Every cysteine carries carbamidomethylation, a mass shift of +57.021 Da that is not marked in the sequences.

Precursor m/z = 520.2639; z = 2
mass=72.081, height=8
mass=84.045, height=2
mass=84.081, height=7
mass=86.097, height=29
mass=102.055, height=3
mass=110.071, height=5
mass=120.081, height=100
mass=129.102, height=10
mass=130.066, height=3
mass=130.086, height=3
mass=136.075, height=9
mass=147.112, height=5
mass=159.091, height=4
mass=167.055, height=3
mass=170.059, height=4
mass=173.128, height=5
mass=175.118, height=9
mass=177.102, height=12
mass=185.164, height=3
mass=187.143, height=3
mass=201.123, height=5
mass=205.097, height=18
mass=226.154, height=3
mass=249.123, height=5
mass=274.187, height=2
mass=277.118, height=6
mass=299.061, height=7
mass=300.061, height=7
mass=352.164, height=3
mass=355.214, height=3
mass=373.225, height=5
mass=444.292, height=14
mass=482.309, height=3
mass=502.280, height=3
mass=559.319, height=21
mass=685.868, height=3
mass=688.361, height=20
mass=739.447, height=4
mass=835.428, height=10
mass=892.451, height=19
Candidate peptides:
1. FGFEDGLVR | high
Mods: none; Monoisotopic mass: 1038.5134 Da; Explained intensity: 73%; Backbone bonds with an ion: 7 of 8; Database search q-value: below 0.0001; Observed mass: 1038.513 Da; Stretches of unproven order: G6-L7
Fragment matches: 72.081 (imm V) | 84.045 (imm E-H2O) | 86.097 (imm L/I) | 102.055 (imm E) | 120.081 (imm F) | 175.118 (y1) | 177.102 (a2) | 205.097 (b2) | 249.123 (internal-FE-CO) | 274.187 (y2) | 277.118 (internal-FE) | 352.164 (b3) | 444.292 (y4) | 559.319 (y5) | 688.361 (y6) | 835.428 (y7) | 892.451 (y8)

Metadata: Sample from Nasonia vitripennis. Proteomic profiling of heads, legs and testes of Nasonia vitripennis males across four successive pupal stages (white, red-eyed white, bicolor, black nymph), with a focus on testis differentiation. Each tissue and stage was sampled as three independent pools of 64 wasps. Enzyme used for proteolysis: trypsin. Spectra from Q Exactive HF.